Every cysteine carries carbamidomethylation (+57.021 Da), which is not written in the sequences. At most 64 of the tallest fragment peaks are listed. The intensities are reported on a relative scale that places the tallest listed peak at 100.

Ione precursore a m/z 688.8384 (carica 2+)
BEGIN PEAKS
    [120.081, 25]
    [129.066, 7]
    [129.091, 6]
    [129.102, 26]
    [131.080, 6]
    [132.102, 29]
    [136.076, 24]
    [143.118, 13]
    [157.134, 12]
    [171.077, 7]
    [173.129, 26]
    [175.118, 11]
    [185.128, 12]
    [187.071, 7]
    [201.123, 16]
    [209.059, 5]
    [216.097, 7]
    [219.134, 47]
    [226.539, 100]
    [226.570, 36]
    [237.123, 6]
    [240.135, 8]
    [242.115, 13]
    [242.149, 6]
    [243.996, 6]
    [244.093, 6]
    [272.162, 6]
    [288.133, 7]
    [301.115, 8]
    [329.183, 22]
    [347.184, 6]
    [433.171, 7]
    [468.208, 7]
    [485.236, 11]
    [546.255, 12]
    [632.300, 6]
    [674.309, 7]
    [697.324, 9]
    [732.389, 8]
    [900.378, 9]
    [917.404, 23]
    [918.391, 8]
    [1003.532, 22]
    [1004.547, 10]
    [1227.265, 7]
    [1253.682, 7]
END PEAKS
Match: LAGENPDYGIQSL, 99%
Formula: C60H93N15O22
Monoisotopic mass: 1375.6620 Da
Precursor mass error: +0.2 ppm
Share of listed intensity explained: 39%
Backbone bonds with an ion: 7 of 12
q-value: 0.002
Annotated peaks: y1 = 132.102, Y immonium = 136.076, a2 = 157.134, b2 = 185.128, y2-H2O = 201.123, y2 = 219.134, b3 = 242.149, int(GEN) = 301.115, y3-H2O = 329.183, int(PDYG) = 433.171, b5-NH3 = 468.208, b5 = 485.236, int(PDYGI) = 546.255, int(PDYGIQ) = 674.309, b7 = 697.324, b9-NH3 = 900.378, b9 = 917.404

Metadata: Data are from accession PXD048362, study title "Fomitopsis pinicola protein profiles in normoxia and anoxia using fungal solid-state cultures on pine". Derived from Fomitopsis pinicola. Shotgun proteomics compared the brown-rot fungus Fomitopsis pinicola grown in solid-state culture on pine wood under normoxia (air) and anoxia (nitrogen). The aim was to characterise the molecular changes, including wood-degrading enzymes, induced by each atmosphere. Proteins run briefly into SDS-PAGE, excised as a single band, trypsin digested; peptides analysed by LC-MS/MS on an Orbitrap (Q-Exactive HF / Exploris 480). Protein digestion was performed with trypsin. The data come from Orbitrap Exploris 480.